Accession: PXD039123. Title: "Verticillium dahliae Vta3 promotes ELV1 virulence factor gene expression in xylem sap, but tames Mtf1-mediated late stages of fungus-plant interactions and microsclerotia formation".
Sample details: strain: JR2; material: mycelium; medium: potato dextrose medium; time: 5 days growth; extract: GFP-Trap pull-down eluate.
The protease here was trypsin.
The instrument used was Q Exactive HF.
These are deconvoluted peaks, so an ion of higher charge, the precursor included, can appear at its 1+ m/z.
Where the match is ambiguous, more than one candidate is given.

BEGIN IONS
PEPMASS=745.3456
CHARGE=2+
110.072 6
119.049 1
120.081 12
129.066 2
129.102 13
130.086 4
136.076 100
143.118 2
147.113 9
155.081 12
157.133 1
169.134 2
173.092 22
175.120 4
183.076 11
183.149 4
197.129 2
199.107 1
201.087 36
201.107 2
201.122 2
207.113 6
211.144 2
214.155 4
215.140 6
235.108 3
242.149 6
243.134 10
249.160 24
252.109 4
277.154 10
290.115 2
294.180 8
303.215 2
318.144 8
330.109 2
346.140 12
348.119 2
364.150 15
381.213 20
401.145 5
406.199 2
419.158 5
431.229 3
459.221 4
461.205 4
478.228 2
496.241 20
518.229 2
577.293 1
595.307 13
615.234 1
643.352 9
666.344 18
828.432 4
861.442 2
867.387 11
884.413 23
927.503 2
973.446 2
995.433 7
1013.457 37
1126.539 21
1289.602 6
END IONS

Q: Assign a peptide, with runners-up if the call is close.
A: EAYLEW[+31.9898]AVDSFK [90%]

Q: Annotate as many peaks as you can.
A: 120.08 [imm(F)] | 129.10 [y1-18] | 130.09 [y1-17] | 136.08 [imm(Y)] | 147.11 [y1] | 173.09 [a2] | 183.08 [b2-18] | 201.09 [b2] | 207.11 [internal AY-28] | 215.14 [internal LE-28] | 235.11 [internal AY] | 243.13 [internal LE] | 277.15 [y2-17] | 290.12 [internal W[+31.9898]A] | 294.18 [y2] | 330.11 [internal EW[+31.9898]-18] | 346.14 [b3-18] | 348.12 [internal EW[+31.9898]] | 364.15 [b3] | 381.21 [y3] | 401.15 [internal EW[+31.9898]A-18] | 406.20 [internal YLE] | 419.16 [internal EW[+31.9898]A] | 459.22 [b4-18] | 461.21 [internal LEW[+31.9898]] | 478.23 [y4-18] | 496.24 [y4] | 577.29 [y5-18] | 595.31 [y5] | 666.34 [y6] | 867.39 [y7-17] | 884.41 [y7] | 1013.46 [y8] | 1126.54 [y9] | 1289.60 [y10]

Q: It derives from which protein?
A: 5-methyltetrahydropteroyltriglutamate--homocysteine S-methyltransferase (BJF96_g7492, A0A2J8FR33), residues 626 to 637.

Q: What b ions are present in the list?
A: b2 and b3.